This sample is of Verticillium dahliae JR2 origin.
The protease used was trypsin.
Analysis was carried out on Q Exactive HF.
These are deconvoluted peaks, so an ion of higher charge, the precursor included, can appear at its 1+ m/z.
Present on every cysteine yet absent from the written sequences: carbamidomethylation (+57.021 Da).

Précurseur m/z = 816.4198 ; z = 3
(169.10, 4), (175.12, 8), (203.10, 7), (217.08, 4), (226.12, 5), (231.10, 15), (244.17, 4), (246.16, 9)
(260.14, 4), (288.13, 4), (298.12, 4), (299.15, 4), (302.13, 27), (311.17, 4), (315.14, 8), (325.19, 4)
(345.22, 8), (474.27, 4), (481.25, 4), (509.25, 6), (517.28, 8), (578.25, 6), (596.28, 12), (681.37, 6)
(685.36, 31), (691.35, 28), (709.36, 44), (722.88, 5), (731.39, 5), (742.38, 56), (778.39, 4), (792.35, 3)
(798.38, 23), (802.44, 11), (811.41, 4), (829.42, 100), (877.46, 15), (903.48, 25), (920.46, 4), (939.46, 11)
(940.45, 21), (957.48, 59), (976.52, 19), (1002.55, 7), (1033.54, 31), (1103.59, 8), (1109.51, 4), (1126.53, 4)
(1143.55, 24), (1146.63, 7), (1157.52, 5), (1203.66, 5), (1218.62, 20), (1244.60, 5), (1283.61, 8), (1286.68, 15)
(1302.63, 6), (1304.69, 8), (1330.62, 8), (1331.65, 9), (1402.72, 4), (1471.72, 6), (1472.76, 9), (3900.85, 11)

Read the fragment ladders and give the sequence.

The precursor at m/z 816.4198 with charge 3+ has a neutral mass of 2446.238 Da.

Stepping through the y ions from the C-terminus, beginning from water plus a proton (19.018):
y1 175.12: +156.10 = R
y2 246.16: +71.04 = A
y3 345.22: +99.06 = V
y4 474.27: +129.05 = E
y6 685.36: +211.09 = a mass that would fit N + P
y7 742.38: +57.02 = G
y8 829.42: +87.04 = S
y9 957.48: +128.06 = Q
y10 1143.55: +186.07 = W
y11 1244.60: +101.05 = T
y ion 1471.72: +227.12 = a mass that would fit A + R, or L/I + N, or Q + V
Gap between the last y ion and the whole peptide (MH+): 975.52 = unidentified residues

b ladder, starting at 1.007 for a proton, read from the N-terminus:
b ion 509.25: +508.24 = unidentified residues
b ion 596.28: +87.03 = S
b ion 709.36: +113.08 = L/I
b ion 877.46: +168.10 = a mass that would fit A + P
b ion 976.52: +99.06 = V
b ion 1033.54: +57.02 = G
b ion 1146.63: +113.09 = L/I
b ion 1203.66: +57.03 = G
b ion 1304.69: +101.03 = T

Combined: [508.24]SL[168.10]VGLGTWQSG[211.09]EVAR. These steps give only the mass of each gap. Read L as L or I.

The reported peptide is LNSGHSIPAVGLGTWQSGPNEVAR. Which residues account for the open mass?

- LNSGH: calculated 508.239, observed 508.24
- PA: calculated 168.090, observed 168.10
- PN: calculated 211.096, observed 211.09
Calculated mass 2446.235 Da; observed 2446.238 Da.

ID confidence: 0.99
Labelled peaks:
169.10: int PA
175.12: y1
246.16: y2
260.14: int TW-CO
288.13: int TW
315.14: int WQ
325.19: int PAVG
345.22: y3
474.27: y4
509.25: b5
517.28: b11^2
596.28: b6
681.37: a7
685.36: y6
691.35: b7-H2O
709.36: b7
742.38: y7
811.41: y8-H2O
829.42: y8
877.46: b9
939.46: y9-H2O
940.45: y9-NH3
957.48: y9
976.52: b10
1033.54: b11
1126.53: y10-NH3
1143.55: y10
1146.63: b12
1203.66: b13
1244.60: y11
1283.61: y12-H2O
1286.68: b14-H2O
1304.69: b14
1471.72: y14
1472.76: b15-H2O